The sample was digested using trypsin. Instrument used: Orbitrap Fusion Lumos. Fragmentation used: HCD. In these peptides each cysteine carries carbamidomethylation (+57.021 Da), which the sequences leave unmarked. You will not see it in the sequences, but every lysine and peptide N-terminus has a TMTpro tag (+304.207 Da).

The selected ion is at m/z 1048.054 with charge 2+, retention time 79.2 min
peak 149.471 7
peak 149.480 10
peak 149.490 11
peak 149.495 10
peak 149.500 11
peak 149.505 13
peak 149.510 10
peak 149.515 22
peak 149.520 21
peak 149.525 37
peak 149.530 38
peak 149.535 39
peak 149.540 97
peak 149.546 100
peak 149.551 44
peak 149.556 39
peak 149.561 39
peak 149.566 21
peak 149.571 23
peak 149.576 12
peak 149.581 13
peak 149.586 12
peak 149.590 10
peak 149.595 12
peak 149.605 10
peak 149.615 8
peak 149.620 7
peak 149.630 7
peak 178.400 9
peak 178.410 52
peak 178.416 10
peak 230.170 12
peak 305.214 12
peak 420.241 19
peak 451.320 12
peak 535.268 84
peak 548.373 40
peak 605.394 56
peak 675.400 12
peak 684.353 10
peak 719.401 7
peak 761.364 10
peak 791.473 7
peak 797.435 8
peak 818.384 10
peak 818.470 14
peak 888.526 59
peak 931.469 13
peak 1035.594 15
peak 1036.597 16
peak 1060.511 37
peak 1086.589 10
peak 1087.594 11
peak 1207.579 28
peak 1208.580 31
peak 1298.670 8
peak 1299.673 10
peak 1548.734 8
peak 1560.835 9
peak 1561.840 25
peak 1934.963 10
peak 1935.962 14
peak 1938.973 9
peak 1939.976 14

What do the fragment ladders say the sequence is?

The neutral mass of the precursor (m/z 1048.054, 2+) is 2094.093 Da.

y series, C-terminal residue first, counted from water plus a proton (19.018):
y1 451.320: +432.302 = K(+304.21)
y2 548.373: +97.053 = P
y3 605.394: +57.021 = G
y4 791.473: +186.079 = W
y5 888.526: +97.053 = P
y6 1035.594: +147.068 = F
y 1560.835: +525.241 = an unassigned stretch
From the last y ion to the whole peptide (MH+): 534.27 = a mass that would fit D + D, after taking off the terminal +304.21

With a proton (1.007) as the starting point, the b ladder from the N-terminus reads:
b1 420.241: +419.234 = D with the terminal +304.21
b2 535.268: +115.027 = D
b4 761.364: +226.096 = a gap that could be E + P
b5 818.384: +57.020 = G
b6 931.469: +113.085 = L/I
b7 1060.511: +129.042 = E
b8 1207.579: +147.068 = F

The steps fix DD[226.096]GLEFPWGPK, where a mass stands for residues that they leave open. L stands for leucine or isoleucine, which have the same mass.

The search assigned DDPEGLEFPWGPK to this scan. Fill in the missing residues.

PE weighs 226.095, for the gap of 226.096.
The peptide's calculated mass is 2094.092 Da.

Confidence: 0.99
Labelled peaks:
mz,ion
305.214,intact tag
420.241,b1+
451.320,y1+
535.268,b2+
548.373,y2+
605.394,y3+
761.364,b4+
791.473,y4+
818.384,b5+
888.526,y5+
931.469,b6+
1035.594,y6+
1036.597,y6+ isotope
1060.511,b7+
1207.579,b8+
1208.580,b8+ isotope
1560.835,y11+